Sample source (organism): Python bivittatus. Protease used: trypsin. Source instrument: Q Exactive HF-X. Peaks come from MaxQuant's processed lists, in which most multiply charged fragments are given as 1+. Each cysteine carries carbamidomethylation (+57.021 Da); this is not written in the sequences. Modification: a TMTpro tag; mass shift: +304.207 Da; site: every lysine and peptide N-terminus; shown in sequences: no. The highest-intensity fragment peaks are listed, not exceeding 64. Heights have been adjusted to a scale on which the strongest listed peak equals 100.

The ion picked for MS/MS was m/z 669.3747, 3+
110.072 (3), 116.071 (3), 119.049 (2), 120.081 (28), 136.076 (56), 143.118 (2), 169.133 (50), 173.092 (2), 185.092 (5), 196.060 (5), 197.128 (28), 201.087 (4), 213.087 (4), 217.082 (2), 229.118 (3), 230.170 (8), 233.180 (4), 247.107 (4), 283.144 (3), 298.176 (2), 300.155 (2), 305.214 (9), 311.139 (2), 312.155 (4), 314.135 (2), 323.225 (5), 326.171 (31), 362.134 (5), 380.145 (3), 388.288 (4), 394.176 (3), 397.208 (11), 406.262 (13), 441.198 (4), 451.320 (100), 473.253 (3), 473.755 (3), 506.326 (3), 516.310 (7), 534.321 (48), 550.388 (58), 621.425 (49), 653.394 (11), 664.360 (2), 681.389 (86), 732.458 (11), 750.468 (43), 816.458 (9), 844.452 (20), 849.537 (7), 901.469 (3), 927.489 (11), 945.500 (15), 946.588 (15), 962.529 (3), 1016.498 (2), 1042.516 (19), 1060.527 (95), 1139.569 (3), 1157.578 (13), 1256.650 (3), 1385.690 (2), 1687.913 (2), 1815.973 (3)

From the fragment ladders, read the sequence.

A precursor at m/z 669.3747 with charge 3+ means a neutral mass of 2005.102 Da.

Stepping through the y ions from the C-terminus, beginning from water plus a proton (19.018):
y1 451.320: +432.302 = K(+304.21)
y2 550.388: +99.068 = V
y3 621.425: +71.037 = A
y4 750.468: +129.043 = E
y5 849.537: +99.069 = V
y6 946.588: +97.051 = P
Subtract the last y ion from the whole peptide (MH+): 1059.52 = a stretch that the mass alone does not identify

b ladder from the N-terminus, baseline proton = 1.007:
b1 406.262: +405.255 = T with the terminal +304.21
b2 534.321: +128.059 = Q
b3 681.389: +147.068 = F
b4 844.452: +163.063 = Y
b5 945.500: +101.048 = T
b6 1060.527: +115.027 = D
b7 1157.578: +97.051 = P
b8 1256.650: +99.072 = V
b9 1385.690: +129.040 = E
Beyond the last b ion, up to the whole peptide (MH+, less water): 602.41 = a stretch that the mass alone does not identify

The peptide in the match is TQFYTDPVEAVK, at 2005.102 Da by calculation.

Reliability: 99%
Fragment matches:
120.081,F immonium
136.076,Y immonium
169.133,internal PV-28
173.092,internal EA-28
185.092,internal DP-28
197.128,internal PV
201.087,internal EA
213.087,internal DP
217.082,internal TD
229.118,internal VE
283.144,internal FY-28
300.155,internal VEA
305.214,whole tag
311.139,internal FY
312.155,internal DPV
314.135,internal TDP
326.171,internal PVE
362.134,internal YTD-18
380.145,internal YTD
397.208,internal PVEA
406.262,b1
441.198,internal DPVE
451.320,y1
506.326,a2
516.310,b2-18
534.321,b2
550.388,y2
621.425,y3
653.394,a3
664.360,b3-17
681.389,b3
732.458,y4-18
750.468,y4
816.458,a4
844.452,b4
849.537,y5
927.489,b5-18
945.500,b5
946.588,y6
1042.516,b6-18
1060.527,b6
1139.569,b7-18
1157.578,b7
1256.650,b8
1385.690,b9